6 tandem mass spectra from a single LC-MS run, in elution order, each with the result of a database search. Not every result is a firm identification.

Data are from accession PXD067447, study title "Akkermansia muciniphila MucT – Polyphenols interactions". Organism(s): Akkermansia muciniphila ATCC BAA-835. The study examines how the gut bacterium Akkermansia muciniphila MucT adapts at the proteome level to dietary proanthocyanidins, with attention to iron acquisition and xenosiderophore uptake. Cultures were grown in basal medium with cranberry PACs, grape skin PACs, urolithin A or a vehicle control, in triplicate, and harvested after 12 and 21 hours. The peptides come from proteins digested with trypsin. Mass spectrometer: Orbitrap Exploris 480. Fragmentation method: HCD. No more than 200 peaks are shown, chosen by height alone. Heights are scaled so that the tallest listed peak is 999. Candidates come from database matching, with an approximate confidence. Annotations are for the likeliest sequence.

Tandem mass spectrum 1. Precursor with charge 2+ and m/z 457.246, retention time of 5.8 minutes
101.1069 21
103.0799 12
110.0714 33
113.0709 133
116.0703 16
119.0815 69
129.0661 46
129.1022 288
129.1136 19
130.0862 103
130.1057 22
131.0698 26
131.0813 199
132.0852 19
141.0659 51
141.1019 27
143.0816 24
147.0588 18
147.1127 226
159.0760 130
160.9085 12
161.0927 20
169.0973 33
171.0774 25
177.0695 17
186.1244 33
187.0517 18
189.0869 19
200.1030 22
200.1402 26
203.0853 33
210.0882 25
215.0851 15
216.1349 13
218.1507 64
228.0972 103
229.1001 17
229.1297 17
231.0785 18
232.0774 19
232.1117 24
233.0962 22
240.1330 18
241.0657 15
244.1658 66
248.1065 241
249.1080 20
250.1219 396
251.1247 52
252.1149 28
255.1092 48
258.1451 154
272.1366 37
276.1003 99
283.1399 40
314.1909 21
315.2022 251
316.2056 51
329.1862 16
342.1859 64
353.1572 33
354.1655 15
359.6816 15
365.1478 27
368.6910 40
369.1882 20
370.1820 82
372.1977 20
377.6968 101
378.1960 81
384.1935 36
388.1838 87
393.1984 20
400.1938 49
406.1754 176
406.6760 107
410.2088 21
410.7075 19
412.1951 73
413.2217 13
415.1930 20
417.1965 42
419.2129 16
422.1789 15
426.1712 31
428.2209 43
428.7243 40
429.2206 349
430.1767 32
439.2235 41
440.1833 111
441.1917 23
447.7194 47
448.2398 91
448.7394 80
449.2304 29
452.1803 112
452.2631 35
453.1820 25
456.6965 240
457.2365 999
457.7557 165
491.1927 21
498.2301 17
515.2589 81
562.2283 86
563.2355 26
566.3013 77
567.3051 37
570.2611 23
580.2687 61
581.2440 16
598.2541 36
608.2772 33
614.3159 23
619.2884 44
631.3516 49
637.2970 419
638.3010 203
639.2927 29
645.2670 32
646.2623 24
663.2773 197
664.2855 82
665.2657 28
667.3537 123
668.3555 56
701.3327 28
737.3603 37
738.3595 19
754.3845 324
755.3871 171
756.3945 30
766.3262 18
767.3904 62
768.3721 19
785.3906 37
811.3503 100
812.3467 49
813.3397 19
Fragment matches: none made
Interpretation: no peptide assigned
Several fragments fit a peptide of similar m/z: GTSTNHPAK, 2+, precursor 456.73. Ions: 147.1127 (y1) | 159.0760 (b2) | 218.1507 (y2) | 315.2022 (y3) | 452.2631 (y4) | 566.3013 (y5) | 598.2541 (b6) | 667.3537 (y6) | 754.3845 (y7)

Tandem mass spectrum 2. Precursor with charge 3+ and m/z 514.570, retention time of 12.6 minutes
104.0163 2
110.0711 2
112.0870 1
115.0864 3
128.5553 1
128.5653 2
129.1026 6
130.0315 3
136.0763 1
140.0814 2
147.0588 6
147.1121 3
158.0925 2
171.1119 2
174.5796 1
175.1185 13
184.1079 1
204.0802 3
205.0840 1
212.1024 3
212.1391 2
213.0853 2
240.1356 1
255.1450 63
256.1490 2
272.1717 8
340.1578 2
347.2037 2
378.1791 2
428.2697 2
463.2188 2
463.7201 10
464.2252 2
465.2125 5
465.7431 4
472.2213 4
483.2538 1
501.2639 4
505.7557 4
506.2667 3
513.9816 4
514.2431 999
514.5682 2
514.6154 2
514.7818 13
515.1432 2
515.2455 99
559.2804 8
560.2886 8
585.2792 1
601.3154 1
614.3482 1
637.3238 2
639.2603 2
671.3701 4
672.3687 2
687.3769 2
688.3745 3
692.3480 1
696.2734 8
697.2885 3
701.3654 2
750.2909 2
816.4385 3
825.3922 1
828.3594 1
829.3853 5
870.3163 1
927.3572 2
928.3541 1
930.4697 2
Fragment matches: none made
Interpretation: unidentified

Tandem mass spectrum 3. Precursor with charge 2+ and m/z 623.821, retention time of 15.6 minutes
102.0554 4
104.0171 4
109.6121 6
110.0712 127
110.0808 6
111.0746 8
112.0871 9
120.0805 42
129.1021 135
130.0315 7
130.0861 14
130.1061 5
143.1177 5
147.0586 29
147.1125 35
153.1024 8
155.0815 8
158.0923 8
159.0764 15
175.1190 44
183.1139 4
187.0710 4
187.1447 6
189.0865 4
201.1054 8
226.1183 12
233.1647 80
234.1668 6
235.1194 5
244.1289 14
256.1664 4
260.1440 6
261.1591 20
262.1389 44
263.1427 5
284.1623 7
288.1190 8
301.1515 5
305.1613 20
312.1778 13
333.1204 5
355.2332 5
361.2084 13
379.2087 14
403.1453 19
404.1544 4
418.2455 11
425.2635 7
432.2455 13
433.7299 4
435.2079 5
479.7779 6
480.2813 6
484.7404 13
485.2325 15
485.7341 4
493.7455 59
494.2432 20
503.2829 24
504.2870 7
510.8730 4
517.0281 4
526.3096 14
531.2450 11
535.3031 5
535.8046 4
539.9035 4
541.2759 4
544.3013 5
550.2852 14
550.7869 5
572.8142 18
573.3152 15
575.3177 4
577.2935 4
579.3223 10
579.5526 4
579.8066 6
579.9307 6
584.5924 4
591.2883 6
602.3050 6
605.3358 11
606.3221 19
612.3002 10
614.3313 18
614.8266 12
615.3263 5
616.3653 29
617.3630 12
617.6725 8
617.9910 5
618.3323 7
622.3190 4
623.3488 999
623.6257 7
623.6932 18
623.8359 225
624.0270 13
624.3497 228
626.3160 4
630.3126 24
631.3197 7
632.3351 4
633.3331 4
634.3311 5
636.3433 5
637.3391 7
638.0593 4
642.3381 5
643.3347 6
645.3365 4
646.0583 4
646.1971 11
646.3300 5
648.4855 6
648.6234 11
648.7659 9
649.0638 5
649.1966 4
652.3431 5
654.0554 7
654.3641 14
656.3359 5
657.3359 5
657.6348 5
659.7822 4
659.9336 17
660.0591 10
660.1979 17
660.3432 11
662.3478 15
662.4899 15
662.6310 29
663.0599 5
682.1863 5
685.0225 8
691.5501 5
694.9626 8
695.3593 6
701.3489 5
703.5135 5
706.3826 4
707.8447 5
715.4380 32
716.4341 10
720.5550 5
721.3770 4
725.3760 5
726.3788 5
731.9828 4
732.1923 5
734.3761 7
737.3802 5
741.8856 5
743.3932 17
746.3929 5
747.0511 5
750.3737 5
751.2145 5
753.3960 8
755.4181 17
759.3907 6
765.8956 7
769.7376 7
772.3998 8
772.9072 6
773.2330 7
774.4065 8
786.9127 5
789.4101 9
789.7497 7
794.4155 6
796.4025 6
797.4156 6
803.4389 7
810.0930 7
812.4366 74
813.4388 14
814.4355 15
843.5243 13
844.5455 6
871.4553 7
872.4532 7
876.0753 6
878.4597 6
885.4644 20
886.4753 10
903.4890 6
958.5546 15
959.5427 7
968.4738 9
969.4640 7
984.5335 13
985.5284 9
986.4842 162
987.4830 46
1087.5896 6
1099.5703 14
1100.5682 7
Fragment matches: none made
Interpretation: unassigned
Several fragments fit a peptide of similar m/z: TGEDKVIAAVDK, 2+, precursor 623.34. Ions: 147.1125 (y1) | 159.0764 (b2) | 262.1389 (y2) | 288.1190 (b3) | 361.2084 (y3) | 403.1453 (b4) | 432.2455 (y4) | 503.2829 (y5) | 531.2450 (b5) | 616.3653 (y6) | 630.3126 (b6) | 715.4380 (y7) | 743.3932 (b7) | 814.4355 (b8) | 843.5243 (y8) | 885.4644 (b9) | 958.5546 (y9) | 984.5335 (b10) | 1099.5703 (b11)

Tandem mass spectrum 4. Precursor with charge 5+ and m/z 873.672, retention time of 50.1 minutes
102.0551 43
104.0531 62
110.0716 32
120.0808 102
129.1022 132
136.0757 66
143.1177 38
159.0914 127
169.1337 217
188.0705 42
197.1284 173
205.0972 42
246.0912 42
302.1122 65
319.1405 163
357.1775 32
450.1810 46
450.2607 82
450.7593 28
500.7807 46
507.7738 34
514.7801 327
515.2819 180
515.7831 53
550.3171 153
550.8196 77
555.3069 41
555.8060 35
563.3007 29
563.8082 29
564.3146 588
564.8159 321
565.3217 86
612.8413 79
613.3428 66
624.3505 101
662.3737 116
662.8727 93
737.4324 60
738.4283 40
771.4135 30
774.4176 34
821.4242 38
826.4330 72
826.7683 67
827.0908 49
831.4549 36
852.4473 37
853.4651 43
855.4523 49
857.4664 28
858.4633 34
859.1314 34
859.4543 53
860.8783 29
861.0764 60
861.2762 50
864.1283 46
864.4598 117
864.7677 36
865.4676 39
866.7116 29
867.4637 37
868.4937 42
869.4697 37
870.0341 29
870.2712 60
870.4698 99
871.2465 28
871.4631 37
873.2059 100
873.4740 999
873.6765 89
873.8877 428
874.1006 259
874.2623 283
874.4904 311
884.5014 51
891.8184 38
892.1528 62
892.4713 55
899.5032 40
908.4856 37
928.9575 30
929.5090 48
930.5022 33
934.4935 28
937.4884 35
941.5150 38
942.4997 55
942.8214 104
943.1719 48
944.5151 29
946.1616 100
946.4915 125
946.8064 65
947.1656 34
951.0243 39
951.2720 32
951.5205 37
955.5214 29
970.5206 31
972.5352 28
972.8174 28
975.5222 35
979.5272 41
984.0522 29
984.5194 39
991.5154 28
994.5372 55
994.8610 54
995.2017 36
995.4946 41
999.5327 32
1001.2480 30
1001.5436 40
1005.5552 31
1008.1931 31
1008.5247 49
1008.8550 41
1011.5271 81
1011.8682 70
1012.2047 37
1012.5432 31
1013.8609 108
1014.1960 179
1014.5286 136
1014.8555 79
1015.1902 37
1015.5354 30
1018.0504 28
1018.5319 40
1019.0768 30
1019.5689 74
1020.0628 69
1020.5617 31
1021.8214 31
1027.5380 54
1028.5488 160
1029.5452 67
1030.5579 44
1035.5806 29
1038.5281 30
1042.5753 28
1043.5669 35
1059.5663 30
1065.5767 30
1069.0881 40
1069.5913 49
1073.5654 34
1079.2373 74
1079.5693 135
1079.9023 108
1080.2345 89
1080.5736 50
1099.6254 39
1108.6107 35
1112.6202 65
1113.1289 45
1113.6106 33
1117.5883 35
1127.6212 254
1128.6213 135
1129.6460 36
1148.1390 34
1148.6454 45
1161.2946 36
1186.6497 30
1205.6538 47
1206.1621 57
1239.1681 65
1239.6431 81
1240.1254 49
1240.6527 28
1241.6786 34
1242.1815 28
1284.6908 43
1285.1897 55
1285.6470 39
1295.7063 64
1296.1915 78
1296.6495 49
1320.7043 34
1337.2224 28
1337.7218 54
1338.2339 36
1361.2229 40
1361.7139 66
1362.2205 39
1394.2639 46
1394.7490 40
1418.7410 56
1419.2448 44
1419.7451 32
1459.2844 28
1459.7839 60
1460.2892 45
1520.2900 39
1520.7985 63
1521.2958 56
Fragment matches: none made
Interpretation: unidentified

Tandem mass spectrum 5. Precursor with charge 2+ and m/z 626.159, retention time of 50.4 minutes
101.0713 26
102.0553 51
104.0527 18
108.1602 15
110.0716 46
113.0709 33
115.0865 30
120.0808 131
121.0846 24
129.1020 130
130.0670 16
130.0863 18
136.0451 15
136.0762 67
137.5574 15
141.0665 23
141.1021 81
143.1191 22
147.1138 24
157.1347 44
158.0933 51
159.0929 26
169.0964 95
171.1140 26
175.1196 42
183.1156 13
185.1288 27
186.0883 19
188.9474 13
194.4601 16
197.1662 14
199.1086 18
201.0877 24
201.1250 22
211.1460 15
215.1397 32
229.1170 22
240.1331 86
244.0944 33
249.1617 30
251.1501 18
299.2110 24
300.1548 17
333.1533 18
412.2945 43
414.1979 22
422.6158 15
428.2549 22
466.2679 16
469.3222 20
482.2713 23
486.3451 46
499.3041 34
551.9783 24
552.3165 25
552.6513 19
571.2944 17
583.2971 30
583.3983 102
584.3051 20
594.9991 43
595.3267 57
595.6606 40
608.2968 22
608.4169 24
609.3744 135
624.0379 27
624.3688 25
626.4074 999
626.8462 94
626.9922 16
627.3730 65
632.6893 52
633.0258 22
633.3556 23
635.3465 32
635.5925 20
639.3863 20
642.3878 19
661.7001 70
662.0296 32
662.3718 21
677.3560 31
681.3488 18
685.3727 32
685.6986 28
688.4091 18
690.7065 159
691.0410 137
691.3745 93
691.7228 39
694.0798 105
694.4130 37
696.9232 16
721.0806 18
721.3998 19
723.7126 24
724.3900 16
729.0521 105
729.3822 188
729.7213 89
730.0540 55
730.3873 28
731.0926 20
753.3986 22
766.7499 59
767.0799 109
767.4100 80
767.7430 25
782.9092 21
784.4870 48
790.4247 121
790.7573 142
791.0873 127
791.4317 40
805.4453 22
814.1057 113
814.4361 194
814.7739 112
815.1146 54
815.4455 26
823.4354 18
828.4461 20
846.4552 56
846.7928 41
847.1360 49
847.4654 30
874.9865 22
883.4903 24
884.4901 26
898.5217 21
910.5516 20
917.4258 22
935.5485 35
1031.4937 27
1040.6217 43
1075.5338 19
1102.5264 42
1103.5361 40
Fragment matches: none made
Interpretation: no confident match

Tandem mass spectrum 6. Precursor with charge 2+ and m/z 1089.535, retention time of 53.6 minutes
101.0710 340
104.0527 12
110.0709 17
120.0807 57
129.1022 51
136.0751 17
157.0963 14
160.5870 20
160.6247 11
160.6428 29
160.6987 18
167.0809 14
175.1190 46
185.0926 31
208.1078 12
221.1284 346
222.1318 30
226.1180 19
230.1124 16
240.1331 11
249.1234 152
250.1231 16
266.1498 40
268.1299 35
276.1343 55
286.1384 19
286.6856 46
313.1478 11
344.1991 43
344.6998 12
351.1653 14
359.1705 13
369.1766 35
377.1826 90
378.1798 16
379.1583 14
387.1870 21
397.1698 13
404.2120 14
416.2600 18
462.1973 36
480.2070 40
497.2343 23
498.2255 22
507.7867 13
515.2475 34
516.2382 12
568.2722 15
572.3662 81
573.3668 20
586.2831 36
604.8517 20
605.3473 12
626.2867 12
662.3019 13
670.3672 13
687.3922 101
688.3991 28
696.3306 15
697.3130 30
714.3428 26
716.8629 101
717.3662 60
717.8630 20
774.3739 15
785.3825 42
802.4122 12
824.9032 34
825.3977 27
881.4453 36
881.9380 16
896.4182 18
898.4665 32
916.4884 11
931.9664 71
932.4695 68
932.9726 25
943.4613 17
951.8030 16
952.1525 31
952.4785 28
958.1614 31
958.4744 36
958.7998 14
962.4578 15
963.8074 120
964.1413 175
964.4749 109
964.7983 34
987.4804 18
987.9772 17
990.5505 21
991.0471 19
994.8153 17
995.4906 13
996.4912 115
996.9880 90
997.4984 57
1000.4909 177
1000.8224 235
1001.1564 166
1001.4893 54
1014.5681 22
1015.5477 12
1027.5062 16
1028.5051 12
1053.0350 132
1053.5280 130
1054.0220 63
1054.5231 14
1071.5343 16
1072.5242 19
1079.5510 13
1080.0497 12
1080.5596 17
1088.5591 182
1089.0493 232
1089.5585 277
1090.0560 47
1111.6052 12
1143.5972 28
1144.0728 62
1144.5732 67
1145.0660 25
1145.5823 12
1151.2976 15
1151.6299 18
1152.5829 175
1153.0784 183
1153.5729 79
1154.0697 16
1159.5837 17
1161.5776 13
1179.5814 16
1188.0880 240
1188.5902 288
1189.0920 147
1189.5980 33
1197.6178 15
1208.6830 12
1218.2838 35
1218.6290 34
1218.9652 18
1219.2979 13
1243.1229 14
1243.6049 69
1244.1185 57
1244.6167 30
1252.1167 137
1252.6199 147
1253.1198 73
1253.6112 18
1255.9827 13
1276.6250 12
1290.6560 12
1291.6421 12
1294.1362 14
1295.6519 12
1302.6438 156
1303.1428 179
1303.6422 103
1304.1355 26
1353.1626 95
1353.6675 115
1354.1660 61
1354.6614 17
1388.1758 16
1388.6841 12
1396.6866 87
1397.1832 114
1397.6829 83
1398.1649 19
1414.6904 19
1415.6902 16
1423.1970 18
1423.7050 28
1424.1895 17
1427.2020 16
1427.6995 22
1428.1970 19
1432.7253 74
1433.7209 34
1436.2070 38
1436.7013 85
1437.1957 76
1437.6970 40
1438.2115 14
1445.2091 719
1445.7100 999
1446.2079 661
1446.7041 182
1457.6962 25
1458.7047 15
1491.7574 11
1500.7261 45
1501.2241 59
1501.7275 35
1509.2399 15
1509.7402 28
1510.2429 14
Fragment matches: 175.1190 (y1 +R) | 670.3672 (y5) | 785.3825 (y6 +D) | 898.4665 (y7 +L) | 249.1234 (b2 +TF) | 497.2343 (y4-NH3) | 881.4453 (y7-NH3) | 1432.7253 (y12-H2O) | 221.1284 (a2) | 101.0710 (imm. Q) | 104.0527 (imm. M) | 110.0709 (imm. H) | 120.0807 (imm. F) | 222.1318 (a2+i) | 1433.7209 (y12-H2O+i)
Interpretation: TFSFMNEVQPVLDRHCVR, probability 0.55; alternatively anything else, probability 0.45